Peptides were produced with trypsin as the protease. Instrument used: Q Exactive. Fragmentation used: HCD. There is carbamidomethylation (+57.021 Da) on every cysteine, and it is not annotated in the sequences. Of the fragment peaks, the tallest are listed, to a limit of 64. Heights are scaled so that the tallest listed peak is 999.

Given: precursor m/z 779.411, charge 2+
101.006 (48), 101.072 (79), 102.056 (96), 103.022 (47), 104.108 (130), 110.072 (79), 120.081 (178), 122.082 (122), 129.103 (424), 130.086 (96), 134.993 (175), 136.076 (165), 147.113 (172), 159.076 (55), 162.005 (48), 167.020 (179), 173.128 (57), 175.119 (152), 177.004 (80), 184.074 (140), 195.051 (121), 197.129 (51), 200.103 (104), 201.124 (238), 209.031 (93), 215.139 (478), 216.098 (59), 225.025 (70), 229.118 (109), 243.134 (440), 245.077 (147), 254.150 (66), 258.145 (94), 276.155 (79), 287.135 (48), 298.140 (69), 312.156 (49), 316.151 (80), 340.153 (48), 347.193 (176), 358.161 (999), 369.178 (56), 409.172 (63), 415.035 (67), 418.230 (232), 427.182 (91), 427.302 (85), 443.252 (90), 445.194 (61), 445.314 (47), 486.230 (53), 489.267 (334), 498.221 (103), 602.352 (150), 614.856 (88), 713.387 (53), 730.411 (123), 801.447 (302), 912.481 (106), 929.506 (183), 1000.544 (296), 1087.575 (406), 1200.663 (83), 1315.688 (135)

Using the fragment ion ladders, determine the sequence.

The precursor at m/z 779.411 with charge 2+ has a neutral mass of 1556.807 Da.

y ladder from the C-terminus, baseline water + proton = 19.018:
y1 147.113: +128.095 = K
y2 276.155: +129.042 = E
y3 347.193: +71.038 = A
y4 418.230: +71.037 = A
y5 489.267: +71.037 = A
y6 602.352: +113.085 = L/I
y7 730.411: +128.059 = Q
y8 801.447: +71.036 = A
y9 929.506: +128.059 = Q
y10 1000.544: +71.038 = A
y11 1087.575: +87.031 = S
y12 1200.663: +113.088 = L/I
y13 1315.688: +115.025 = D
MH+ exceeds the last y ion by 242.13, corresponding to tentatively E + L/I, or K + N, order unknown

b-ion ladder, read starting at the N-terminus, from a single proton (1.007):
b2 243.134: +242.127 = tentatively E + L/I, or K + N, order unknown
b3 358.161: +115.027 = D

Reading, N- to C-terminus: (242.127 Da)DLSAQAQLAAAEK (unresolved stretches are given as masses). Any L could be I.

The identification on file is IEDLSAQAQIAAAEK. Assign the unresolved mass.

242.127 = IE (calculated 242.127)
The whole peptide comes to 1556.805 Da, against 1556.807 measured.

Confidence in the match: 0.99
Identified fragments: immonium Q = 101.072, immonium E = 102.056, y(1)-H2O = 129.103, y(1)-NH3 = 130.086, y(1) = 147.113, internal SA = 159.076, internal LS-CO = 173.128, internal AQ = 200.103, internal LS = 201.124, a(2) = 215.139, internal DL = 229.118, b(2) = 243.134, internal ED = 245.077, y(2)-H2O = 258.145, y(2) = 276.155, internal SAQ = 287.135, internal DLS-H2O = 298.140, internal DLS = 316.151, b(3)-H2O = 340.153, y(3) = 347.193, b(3) = 358.161, y(4) = 418.230, internal EDLS = 445.194, y(5) = 489.267, y(6) = 602.352, y(7)-NH3 = 713.387, y(7) = 730.411, y(8) = 801.447, y(9)-NH3 = 912.481, y(9) = 929.506, y(10) = 1000.544, y(11) = 1087.575, y(12) = 1200.663, y(13) = 1315.688